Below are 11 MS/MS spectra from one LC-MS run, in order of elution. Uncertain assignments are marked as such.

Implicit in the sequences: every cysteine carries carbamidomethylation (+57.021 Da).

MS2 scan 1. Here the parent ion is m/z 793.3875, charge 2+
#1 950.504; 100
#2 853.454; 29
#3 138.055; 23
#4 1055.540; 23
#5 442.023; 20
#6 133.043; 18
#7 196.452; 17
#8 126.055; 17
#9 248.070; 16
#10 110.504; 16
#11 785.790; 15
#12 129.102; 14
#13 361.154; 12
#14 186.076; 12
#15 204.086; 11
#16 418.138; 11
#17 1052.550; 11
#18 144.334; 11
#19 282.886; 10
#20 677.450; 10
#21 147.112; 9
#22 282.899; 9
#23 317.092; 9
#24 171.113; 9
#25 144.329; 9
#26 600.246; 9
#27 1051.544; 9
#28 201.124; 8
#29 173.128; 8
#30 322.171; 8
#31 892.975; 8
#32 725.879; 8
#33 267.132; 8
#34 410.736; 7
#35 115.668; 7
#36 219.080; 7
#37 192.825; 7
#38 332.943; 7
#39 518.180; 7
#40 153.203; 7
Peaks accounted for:
- y1-H2O, 129.102
- immonium C(cam), 133.043
- y1, 147.112
- a2, 173.128
- b2, 201.124
- b3, 361.154
- y7, 853.454
- y8, 950.504
- y9, 1051.544
- y9 M+1, 1052.550
Rank 1: SICSSTPPPQQQQK (prob. 90%)
Modifications: only the fixed ones
Explained intensity: 39%
Protein's organism: Sparus aurata

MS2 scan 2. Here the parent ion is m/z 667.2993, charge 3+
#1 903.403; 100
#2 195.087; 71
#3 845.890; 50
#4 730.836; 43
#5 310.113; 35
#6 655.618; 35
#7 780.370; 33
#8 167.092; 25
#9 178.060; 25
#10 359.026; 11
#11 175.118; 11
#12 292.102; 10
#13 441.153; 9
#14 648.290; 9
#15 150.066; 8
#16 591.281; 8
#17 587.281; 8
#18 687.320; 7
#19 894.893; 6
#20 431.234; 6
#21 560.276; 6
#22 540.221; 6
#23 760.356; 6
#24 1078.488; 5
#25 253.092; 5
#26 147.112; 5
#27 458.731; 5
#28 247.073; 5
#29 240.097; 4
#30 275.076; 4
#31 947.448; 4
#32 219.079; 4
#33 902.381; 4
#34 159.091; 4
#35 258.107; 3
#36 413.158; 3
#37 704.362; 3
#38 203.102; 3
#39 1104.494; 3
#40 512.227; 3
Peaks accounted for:
- a2, 167.092
- y1, 175.118
- b2, 195.087
- int. DM-CO, 219.079
- int. EQ-H2O, 240.097
- int. DM, 247.073
- int. HD, 253.092
- int. EQ, 258.107
- b3-H2O, 292.102
- b3, 310.113
- a4, 413.158
- y3, 431.234
- b4, 441.153
- y7²⁺, 458.731
- a5, 512.227
- b5, 540.221
- y4, 560.276
- y9²⁺, 587.281
- y16³⁺, 648.290
- y11²⁺, 687.320
- y12²⁺, 730.836
- y6, 760.356
- y13²⁺, 780.370
- y14²⁺, 845.890
- y15-NH3²⁺, 894.893
- y15²⁺, 903.403
Rank 1: GHDMVSAEQERAEEQQR (prob. 99%)
Modifications: none
Explained intensity: 80%
Protein's organism: Sparus aurata

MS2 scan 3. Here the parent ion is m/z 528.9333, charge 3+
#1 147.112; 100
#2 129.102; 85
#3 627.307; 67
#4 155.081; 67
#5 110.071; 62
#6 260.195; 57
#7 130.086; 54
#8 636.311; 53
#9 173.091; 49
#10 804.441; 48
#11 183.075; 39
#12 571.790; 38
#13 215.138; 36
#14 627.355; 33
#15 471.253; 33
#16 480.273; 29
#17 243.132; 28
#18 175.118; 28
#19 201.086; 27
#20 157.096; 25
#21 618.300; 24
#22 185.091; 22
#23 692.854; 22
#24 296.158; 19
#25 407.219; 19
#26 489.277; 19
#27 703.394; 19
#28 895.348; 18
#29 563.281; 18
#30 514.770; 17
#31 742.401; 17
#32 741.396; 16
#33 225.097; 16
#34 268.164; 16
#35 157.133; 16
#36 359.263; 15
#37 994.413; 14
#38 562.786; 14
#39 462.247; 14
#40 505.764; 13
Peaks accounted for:
- immonium H, 110.071
- y1-H2O, 129.102
- y1-NH3, 130.086
- y1, 147.112
- a2, 173.091
- b2-H2O, 183.075
- b2, 201.086
- int. LE-CO, 215.138
- int. SH, 225.097
- int. LE, 243.132
- y2, 260.195
- b3-H2O, 296.158
- y3, 359.263
- y8-H2O²⁺, 462.247
- y8²⁺, 471.253
- y9-H2O²⁺, 505.764
- y9²⁺, 514.770
- y10-H2O²⁺, 562.786
- y10-NH3²⁺, 563.281
- y10²⁺, 571.790
- y11-H2O²⁺, 627.307
- y11²⁺, 636.311
- y12²⁺, 692.854
- y6, 703.394
- y7, 804.441
Rank 1: EALENSHTNTEVLK (prob. 99%)
Modifications: none
Explained intensity: 72%
Protein's organism: Sparus aurata

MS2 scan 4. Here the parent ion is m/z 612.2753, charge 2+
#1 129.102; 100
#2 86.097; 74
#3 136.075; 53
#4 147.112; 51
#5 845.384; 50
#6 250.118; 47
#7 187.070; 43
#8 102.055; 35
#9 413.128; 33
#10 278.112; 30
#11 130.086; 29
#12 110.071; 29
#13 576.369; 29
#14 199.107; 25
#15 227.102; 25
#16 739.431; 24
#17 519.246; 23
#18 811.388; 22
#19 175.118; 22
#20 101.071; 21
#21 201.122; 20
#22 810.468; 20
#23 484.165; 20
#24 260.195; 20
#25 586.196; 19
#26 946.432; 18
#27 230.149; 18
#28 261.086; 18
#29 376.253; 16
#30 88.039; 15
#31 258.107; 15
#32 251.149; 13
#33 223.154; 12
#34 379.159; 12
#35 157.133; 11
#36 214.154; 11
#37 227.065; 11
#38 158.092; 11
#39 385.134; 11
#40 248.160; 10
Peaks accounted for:
- immonium L/I, 86.097
- immonium D, 88.039
- immonium E, 102.055
- y1-H2O, 129.102
- y1-NH3, 130.086
- immonium Y, 136.075
- y1, 147.112
- a2, 250.118
- y2, 260.195
- b2-NH3, 261.086
- b2, 278.112
- b3, 379.159
- int. PEDED, 586.196
- y7, 845.384
- y8, 946.432
Rank 1: NYTPEDEDLK (prob. 90%)
Modifications: none
Explained intensity: 54%
Protein's organism: Sparus aurata

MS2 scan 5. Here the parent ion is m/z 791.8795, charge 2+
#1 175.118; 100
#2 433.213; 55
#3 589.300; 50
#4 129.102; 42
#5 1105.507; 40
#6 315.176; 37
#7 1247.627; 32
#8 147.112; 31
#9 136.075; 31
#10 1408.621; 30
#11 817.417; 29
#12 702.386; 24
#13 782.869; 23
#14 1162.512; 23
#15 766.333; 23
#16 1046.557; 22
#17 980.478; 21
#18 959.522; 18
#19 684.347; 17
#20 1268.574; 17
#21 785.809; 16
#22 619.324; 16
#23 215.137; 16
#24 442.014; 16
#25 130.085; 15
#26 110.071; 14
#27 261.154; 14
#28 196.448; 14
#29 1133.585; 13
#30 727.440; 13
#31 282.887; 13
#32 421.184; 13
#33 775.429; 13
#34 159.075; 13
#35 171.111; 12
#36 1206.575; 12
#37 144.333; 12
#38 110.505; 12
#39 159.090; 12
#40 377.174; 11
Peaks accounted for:
- immonium Y, 136.075
- b2, 159.075
- y1, 175.118
- b3, 315.176
- y3, 377.174
- y6, 766.333
- parent-H2O²⁺, 782.869
- b7, 817.417
- b8, 980.478
- y9, 1105.507
- b10, 1206.575
- y10, 1268.574
- b12, 1408.621
Rank 1: ASRYPIEYPESDR (prob. 99%)
Modifications: none
Explained intensity: 41%
Protein's organism: Sparus aurata

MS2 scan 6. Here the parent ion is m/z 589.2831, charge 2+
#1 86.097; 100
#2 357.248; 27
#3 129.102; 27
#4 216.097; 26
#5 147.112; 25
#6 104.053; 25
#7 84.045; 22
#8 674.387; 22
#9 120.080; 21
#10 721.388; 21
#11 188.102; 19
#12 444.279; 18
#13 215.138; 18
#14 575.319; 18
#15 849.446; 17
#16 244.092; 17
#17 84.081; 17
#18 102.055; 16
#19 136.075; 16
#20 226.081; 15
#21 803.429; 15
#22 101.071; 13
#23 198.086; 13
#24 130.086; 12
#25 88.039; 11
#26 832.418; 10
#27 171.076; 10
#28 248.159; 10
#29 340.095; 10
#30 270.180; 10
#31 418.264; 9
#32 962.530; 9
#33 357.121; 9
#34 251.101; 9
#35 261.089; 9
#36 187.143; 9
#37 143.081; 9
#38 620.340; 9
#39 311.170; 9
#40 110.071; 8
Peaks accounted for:
- immonium E-H2O, 84.045
- immonium K-NH3, 84.081
- immonium L/I, 86.097
- a1, 102.055
- immonium M, 104.053
- y1-H2O, 129.102
- y1-NH3, 130.086
- y1, 147.112
- a2, 216.097
- b2-H2O, 226.081
- b2, 244.092
- int. ME, 261.089
- b3-H2O, 357.121
- y3, 357.248
- y4, 444.279
- y5, 575.319
- y6, 674.387
- y7, 803.429
Rank 1: ENMEVMSPLK (prob. 99%)
Modifications: none
Explained intensity: 61%
Protein's organism: Sparus aurata

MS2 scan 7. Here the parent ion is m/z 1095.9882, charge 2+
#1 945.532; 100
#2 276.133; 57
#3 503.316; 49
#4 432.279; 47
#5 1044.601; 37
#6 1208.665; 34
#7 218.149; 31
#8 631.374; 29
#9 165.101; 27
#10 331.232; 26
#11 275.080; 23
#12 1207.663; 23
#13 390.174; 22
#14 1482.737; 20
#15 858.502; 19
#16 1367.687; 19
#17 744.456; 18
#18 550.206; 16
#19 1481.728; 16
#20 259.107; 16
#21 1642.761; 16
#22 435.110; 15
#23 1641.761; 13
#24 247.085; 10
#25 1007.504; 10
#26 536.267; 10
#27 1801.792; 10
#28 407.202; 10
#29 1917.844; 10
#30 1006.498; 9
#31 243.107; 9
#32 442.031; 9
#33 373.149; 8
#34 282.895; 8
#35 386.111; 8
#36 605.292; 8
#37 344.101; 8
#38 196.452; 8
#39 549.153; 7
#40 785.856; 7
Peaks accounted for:
- y2, 218.149
- int. QN, 243.107
- int. NC-CO, 247.085
- b2-NH3, 259.107
- int. NC, 275.080
- b2, 276.133
- y3, 331.232
- b3-NH3, 373.149
- b3, 390.174
- y4, 432.279
- int. NCC, 435.110
- y5, 503.316
- int. NCCN, 549.153
- b4, 550.206
- y6, 631.374
- y7, 744.456
- y8, 858.502
- y9, 945.532
- y10, 1044.601
- y11, 1207.663
- y12, 1367.687
- y13, 1481.728
- y13 M+1, 1482.737
- y14, 1641.761
- y14 M+1, 1642.761
- y15, 1801.792
Rank 1: FQNCCNCYVSNLQATLAK (prob. 99%)
Modifications: only the fixed ones
Explained intensity: 80%
Protein's organism: Sparus aurata

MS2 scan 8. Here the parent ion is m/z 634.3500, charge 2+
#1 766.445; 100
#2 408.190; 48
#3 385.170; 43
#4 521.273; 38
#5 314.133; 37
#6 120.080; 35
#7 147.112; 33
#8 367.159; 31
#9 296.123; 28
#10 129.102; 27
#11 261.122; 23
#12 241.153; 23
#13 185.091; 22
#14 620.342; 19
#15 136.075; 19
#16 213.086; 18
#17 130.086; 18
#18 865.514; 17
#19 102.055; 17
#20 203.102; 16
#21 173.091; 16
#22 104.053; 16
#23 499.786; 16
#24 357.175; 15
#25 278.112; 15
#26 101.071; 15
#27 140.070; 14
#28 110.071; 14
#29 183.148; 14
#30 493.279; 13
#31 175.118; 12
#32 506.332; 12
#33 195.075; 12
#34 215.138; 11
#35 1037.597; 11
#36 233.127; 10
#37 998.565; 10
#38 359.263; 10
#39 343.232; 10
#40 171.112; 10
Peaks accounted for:
- a1, 102.055
- immonium F, 120.080
- y1-H2O, 129.102
- y1-NH3, 130.086
- immonium Y, 136.075
- y1, 147.112
- int. AV, 171.112
- int. TA, 173.091
- a2, 203.102
- b2-H2O, 213.086
- int. PY-CO, 233.127
- int. PY, 261.122
- b3-H2O, 314.133
- y3, 359.263
- b4-H2O, 385.170
- int. PYF, 408.190
- y4, 506.332
- int. PYFL, 521.273
- int. PYFLV, 620.342
- y6, 766.445
- y7, 865.514
- y9, 1037.597
Rank 1: ETTAVPYFLVK (prob. 99%)
Modifications: none
Explained intensity: 67%
Protein's organism: Sparus aurata

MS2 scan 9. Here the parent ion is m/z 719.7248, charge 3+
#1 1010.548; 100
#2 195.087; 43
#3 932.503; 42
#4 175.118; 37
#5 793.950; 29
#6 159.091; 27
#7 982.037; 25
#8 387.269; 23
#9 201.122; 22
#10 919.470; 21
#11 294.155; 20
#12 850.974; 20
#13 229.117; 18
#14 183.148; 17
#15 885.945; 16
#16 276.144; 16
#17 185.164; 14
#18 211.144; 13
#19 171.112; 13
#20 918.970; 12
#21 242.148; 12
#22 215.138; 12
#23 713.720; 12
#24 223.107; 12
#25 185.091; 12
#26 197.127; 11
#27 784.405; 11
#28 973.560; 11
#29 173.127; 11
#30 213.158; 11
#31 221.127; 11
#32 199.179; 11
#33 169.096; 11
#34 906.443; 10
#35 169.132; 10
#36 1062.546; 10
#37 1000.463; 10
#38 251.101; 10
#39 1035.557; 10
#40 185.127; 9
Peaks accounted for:
- int. VT-CO, 173.127
- y1, 175.118
- int. IV-CO, 185.164
- b2, 195.087
- int. TL-H2O, 197.127
- int. VT, 201.122
- int. IV, 213.158
- int. TL, 215.138
- int. LD, 229.117
- b3-H2O, 276.144
- b3, 294.155
- y3, 387.269
- parent-H2O³⁺, 713.720
- y14²⁺, 793.950
- y15²⁺, 850.974
- b16²⁺, 885.945
- y16²⁺, 932.503
- y9, 973.560
- y17²⁺, 982.037
- y18²⁺, 1010.548
Rank 1: HGVYNPNRVFGVTTLDIVR (prob. 90%)
Modifications: none
Explained intensity: 66%
Protein's organism: Sparus aurata

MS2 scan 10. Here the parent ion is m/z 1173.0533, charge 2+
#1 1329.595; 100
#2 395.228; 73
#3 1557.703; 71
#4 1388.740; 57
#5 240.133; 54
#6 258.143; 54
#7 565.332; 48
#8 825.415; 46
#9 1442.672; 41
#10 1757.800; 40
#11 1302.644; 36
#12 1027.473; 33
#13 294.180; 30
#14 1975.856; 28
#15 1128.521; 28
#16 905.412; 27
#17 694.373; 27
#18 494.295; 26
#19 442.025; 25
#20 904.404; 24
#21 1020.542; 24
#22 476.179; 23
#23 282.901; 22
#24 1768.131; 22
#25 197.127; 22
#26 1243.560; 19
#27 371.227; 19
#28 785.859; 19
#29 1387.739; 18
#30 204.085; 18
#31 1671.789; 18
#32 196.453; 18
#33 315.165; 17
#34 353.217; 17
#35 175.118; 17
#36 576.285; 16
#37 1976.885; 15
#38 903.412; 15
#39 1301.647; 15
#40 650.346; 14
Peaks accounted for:
- b3-H2O, 240.133
- b3, 258.143
- y2, 294.180
- int. ISN, 315.165
- b4-H2O, 353.217
- b4, 371.227
- y3, 395.228
- int. CSID, 476.179
- y4, 494.295
- y5, 565.332
- y6, 694.373
- y7, 825.415
- b9, 903.412
- y9, 1027.473
- y10, 1128.521
- y12, 1329.595
- y13, 1442.672
- y14, 1557.703
Rank 1: GSLLGCSIDISNTSDMEAVTFK (prob. 99%)
Modifications: only the fixed ones
Explained intensity: 58%

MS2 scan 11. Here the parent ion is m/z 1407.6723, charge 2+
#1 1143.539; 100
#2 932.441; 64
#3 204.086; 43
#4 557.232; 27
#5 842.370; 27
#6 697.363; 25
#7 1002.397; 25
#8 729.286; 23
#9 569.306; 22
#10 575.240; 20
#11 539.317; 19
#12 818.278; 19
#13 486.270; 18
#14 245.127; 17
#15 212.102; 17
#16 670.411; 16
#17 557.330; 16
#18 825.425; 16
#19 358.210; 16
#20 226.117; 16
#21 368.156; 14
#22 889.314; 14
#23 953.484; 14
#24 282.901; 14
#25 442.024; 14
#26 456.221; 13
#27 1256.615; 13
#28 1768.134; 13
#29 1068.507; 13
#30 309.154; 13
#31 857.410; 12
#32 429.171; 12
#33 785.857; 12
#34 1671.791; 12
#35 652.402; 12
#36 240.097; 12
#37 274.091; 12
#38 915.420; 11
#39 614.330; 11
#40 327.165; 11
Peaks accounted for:
- int. PN, 212.102
- int. PQ, 226.117
- int. PF, 245.127
- int. PNP, 309.154
- b4-H2O, 327.165
- int. PFI, 358.210
- y4-H2O, 429.171
- int. PNPF, 456.221
- int. VLIC, 486.270
- b6-H2O, 539.317
- y5-H2O, 557.232
- b6, 557.330
- int. PNPFI, 569.306
- y5, 575.240
- int. PFIQQ, 614.330
- b7-H2O, 652.402
- b7, 670.411
- int. PNPFIQ, 697.363
- y8-NH3, 915.420
- y8, 932.441
- y10, 1143.539
- y11, 1256.615
- b16, 1671.791
Rank 1: GTSVVLICPQDGMEAIPNPFIQQQDG (prob. 60%)

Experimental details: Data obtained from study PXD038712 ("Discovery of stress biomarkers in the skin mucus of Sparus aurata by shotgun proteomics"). The sample was obtained from Sparus aurata. Experimental condition: material: skin mucus; treatment: hypoxia. Protein digestion was performed with trypsin. Spectra were acquired on Q Exactive.